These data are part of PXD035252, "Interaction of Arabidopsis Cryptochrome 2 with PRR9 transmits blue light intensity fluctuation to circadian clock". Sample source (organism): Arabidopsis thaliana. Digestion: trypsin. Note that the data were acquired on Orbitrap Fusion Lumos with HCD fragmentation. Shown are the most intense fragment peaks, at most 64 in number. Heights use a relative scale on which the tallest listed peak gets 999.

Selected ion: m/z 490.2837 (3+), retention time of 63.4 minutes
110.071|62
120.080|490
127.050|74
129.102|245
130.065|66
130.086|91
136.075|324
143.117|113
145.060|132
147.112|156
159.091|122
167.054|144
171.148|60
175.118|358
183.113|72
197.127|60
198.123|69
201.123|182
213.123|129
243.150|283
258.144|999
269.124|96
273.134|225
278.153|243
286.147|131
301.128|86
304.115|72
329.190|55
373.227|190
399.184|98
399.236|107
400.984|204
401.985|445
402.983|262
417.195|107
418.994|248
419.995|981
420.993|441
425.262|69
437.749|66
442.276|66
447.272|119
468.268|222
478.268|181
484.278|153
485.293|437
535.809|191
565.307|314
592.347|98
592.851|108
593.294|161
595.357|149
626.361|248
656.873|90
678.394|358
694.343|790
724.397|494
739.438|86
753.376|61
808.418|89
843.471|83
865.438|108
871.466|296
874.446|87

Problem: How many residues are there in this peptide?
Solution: Length: 12 residues.

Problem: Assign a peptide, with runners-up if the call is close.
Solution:
1. ERIPVEFLPGRR	99%

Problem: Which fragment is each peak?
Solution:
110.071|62 unknown
120.080|490 imm(F)
127.050|74 unknown
129.102|245 unknown
130.065|66 unknown
130.086|91 unknown
136.075|324 unknown
143.117|113 unknown
145.060|132 unknown
147.112|156 unknown
159.091|122 unknown
167.054|144 unknown
171.148|60 unknown
175.118|358 y1
183.113|72 unknown
197.127|60 unknown
198.123|69 unknown
201.123|182 unknown
213.123|129 unknown
243.150|283 y4(2+)
258.144|999 unknown
269.124|96 b2-NH3
273.134|225 unknown
278.153|243 unknown
286.147|131 b2
301.128|86 unknown
304.115|72 unknown
329.190|55 unknown
373.227|190 y6(2+)
399.184|98 unknown
399.236|107 b3
400.984|204 unknown
401.985|445 unknown
402.983|262 unknown
417.195|107 unknown
418.994|248 unknown
419.995|981 unknown
420.993|441 unknown
425.262|69 unknown
437.749|66 y7(2+)
442.276|66 unknown
447.272|119 y11(3+)
468.268|222 y4-NH3
478.268|181 unknown
484.278|153 precursor-H2O(3+)
485.293|437 y4
535.809|191 y9(2+)
565.307|314 unknown
592.347|98 y10(2+)
592.851|108 y10(2+)+i
593.294|161 unknown
595.357|149 b5
626.361|248 unknown
656.873|90 unknown
678.394|358 unknown
694.343|790 unknown
724.397|494 b6
739.438|86 unknown
753.376|61 unknown
808.418|89 unknown
843.471|83 a7
865.438|108 unknown
871.466|296 b7
874.446|87 unknown